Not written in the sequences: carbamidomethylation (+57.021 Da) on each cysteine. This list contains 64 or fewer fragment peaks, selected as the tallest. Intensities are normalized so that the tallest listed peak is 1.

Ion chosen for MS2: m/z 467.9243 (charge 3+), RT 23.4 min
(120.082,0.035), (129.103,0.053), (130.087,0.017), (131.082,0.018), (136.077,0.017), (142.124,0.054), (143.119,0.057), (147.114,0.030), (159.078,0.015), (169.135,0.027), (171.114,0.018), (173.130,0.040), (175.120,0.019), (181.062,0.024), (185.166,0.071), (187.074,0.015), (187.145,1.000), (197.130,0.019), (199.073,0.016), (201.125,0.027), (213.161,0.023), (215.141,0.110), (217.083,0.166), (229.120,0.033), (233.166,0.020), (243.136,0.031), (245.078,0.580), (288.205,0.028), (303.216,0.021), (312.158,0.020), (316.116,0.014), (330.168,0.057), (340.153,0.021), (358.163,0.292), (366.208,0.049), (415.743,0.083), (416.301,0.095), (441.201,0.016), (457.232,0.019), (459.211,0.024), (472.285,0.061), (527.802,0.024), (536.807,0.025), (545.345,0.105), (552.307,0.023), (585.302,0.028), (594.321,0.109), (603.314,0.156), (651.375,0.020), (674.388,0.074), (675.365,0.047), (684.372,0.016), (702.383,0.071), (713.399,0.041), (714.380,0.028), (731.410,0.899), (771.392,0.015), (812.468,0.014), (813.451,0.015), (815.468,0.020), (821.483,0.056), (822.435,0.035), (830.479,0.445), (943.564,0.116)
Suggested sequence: TIDELVGEELRK - very strong
Modifications: none | Elemental formula: C60H104N16O22 | Mass error: -0.0 ppm | Cleavages seen: 10 of 11 | Source protein: DNA-directed RNA polymerase subunit beta (rpoB, Q1Q128) | Location: 387-398 | Organism: Kuenenia stuttgartiensis | Order not shown by the fragments: T1-I2
Ion assignments: 187.145 a2, 731.410 y6, 245.078 internal DE, 830.479 y7, 358.163 internal IDE, 217.083 internal DE-28, 943.564 y8, 215.141 b2, 594.321 y10(2+), 545.345 y4, 416.301 y3, 415.743 y7(2+), 674.388 y5, 185.166 internal LV-28, 472.285 y8(2+), 330.168 b3, 129.103 y1-18, 366.208 y6(2+), 713.399 y6-18, 229.120 internal ID, 243.136 internal EL, 147.114 y1, 714.380 y6-17, 201.125 internal ID-28, 536.807 y9(2+), 527.802 y9-18(2+), 459.211 b4, 213.161 internal LV, 303.216 y2, 340.153 internal IDE-18, 312.158 b3-18, 197.130 b2-18, 457.232 internal DELV, 130.087 y1-17, 441.201 b4-18, 187.074 internal GE, 813.451 y7-17, 159.078 internal GE-28, 812.468 y7-18, 316.116 internal GEE

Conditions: Species of origin: Candidatus Kuenenia stuttgartensis. Protease used: trypsin. Data were collected with HCD fragmentation on Orbitrap Fusion.